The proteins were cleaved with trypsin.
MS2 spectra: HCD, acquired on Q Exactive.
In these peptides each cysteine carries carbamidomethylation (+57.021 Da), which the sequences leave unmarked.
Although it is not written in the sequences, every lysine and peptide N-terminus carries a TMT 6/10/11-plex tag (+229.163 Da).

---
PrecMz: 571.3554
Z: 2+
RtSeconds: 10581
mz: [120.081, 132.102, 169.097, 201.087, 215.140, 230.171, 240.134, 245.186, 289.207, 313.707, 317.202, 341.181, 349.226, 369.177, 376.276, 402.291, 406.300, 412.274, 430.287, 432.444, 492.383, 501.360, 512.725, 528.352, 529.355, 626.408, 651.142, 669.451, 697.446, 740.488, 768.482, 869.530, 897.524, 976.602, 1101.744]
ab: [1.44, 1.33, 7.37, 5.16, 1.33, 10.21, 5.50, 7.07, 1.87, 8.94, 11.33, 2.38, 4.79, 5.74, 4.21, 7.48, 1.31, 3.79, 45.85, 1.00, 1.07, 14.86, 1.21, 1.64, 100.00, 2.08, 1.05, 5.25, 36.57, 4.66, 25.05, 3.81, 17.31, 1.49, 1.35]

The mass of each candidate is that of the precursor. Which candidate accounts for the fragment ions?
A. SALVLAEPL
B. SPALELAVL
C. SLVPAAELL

C (SLVPAAELL). Matching b and y ions: 2 for A, 2 for B and 9 for C.

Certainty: 99%
Peaks accounted for: 529.36 -> b3, 430.29 -> b2, 697.45 -> b5, 768.48 -> b6, 897.52 -> b7, 501.36 -> a3, 317.20 -> b1, 230.17 -> cleaved tag, 402.29 -> a2, 169.10 -> internal-PA, 245.19 -> y2, 369.18 -> internal-PAAE, 240.13 -> internal-PAA, 669.45 -> a5, 201.09 -> internal-AE, 740.49 -> a6, 869.53 -> a7, 412.27 -> b2-H2O, 626.41 -> b4, 289.21 -> a1, 132.10 -> y1